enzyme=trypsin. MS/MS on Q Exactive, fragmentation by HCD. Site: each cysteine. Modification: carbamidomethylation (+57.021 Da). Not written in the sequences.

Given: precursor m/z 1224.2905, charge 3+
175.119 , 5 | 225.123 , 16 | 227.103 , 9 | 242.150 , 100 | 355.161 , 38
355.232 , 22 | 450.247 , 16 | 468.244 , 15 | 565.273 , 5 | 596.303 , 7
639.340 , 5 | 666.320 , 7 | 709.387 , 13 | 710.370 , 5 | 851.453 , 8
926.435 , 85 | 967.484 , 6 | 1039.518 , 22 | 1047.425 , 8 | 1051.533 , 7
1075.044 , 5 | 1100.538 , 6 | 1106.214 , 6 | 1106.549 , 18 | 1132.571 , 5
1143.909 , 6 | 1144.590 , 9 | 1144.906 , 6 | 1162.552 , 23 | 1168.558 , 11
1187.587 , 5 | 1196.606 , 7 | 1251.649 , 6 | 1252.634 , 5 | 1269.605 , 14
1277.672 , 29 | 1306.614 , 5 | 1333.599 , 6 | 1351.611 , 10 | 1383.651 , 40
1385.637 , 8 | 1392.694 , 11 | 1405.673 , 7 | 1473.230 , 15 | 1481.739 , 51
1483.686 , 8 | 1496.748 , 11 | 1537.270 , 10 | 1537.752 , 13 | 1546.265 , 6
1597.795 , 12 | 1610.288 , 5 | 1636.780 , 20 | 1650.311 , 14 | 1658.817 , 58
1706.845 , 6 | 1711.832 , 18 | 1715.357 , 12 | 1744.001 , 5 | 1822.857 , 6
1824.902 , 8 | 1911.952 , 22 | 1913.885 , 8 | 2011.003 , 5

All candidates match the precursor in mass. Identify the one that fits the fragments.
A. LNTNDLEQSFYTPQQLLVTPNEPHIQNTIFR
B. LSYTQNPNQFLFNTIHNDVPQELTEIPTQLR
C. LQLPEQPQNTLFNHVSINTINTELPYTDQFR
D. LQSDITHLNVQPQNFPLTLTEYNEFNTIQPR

Option C. Looking at matched b and y ions, we get 2 for A, 1 for B, 22 for C and 3 for D.

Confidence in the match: very high, 99%
Peak assignments:
175.119 → y1
225.123 → b2-NH3
227.103 → internal PE
242.150 → b2
355.161 → internal PEQ
355.232 → b3
450.247 → y3
468.244 → internal QLPE
565.273 → y4
666.320 → y5
709.387 → b6
926.435 → y7
1039.518 → y8
1106.214 → y28^3
1106.549 → y28^3+i
1132.571 → b10-NH3
1143.909 → y29^3
1168.558 → y9
1252.634 → y21-H2O^2
1269.605 → y10
1383.651 → y11
1473.230 → y25-NH3^2
1481.739 → y25^2
1496.748 → y12
1537.270 → y26-NH3^2
1597.795 → y13
1610.288 → y27^2
1650.311 → y28-NH3^2
1658.817 → y28^2
1706.845 → y29-NH3^2
1711.832 → y14
1715.357 → y29^2
1824.902 → y15
1911.952 → y16
2011.003 → y17